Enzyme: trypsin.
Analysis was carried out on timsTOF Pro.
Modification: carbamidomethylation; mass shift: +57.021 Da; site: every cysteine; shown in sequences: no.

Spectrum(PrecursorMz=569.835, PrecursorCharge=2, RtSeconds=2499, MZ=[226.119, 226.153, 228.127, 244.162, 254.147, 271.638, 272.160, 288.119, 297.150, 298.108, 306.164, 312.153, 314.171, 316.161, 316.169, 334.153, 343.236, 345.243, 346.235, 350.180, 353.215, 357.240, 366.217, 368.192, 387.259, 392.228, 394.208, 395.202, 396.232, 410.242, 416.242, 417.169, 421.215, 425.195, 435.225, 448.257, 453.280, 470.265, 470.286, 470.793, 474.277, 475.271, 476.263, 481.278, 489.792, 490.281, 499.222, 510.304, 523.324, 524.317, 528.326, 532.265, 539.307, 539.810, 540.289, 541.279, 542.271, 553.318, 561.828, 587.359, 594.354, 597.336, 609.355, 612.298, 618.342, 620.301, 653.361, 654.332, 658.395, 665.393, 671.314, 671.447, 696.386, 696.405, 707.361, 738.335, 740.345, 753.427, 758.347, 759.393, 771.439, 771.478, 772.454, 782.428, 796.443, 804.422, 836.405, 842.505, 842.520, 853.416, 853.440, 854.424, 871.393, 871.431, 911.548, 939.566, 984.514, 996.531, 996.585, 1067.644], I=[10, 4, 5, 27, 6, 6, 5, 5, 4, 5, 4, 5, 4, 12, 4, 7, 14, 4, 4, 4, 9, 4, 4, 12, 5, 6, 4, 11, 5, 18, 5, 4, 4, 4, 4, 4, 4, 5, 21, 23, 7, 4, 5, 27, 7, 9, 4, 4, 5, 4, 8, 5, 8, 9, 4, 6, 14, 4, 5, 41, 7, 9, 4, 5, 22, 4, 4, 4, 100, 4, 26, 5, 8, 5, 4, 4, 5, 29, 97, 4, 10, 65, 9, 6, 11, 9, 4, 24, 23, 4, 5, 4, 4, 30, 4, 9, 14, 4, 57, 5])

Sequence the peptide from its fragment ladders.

Precursor m/z 569.835, charge 2+, neutral mass 1137.655 Da.

For the y series, read from the C-terminus and start from water plus a proton (19.018):
y2 244.162: +225.144 = tentatively K + P, order unknown
y3 343.236: +99.074 = V
y4 474.277: +131.041 = M
y5 587.359: +113.082 = L/I
y6 658.395: +71.036 = A
y7 771.478: +113.083 = L/I
y8 842.520: +71.042 = A
y9 939.566: +97.046 = P
y10 996.585: +57.019 = G
Difference between MH+ and the last y ion: 142.08 = perhaps A + A

Stepping through the b ions from the N-terminus, beginning from a proton (1.007):
b ion 368.192: +367.185 = an unassigned stretch
b ion 481.278: +113.086 = L/I
b ion 665.393: +184.115 = tentatively A + L/I, order unknown
b ion 796.443: +131.050 = M
From the final b ion to the whole peptide (MH+ minus water): 324.21 = an unassigned stretch

These singly charged ions give only part of the sequence: [142.08 Da]GPALALMV[225.144 Da]. I and L are not distinguished.

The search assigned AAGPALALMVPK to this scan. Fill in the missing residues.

Gap 142.08 -> AA (142.074)
Gap 225.144 -> PK (225.148)
Peptide mass: 1137.658 Da (calculated).

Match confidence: very strong, 99%
Identified fragments: 244.162 -> y2, 343.236 -> y3, 474.277 -> y4, 587.359 -> y5, 658.395 -> y6, 771.478 -> y7, 842.520 -> y8, 939.566 -> y9, 470.286 -> y9++, 996.585 -> y10, 1067.644 -> y11, 368.192 -> b5, 481.278 -> b6, 665.393 -> b8, 796.443 -> b9, 226.153 -> y2-H2O, 490.281 -> y10-NH3++, 350.180 -> b5-H2O, 453.280 -> a6, 226.119 -> internal AGP, 316.169 -> internal ALM, 353.215 -> internal PALA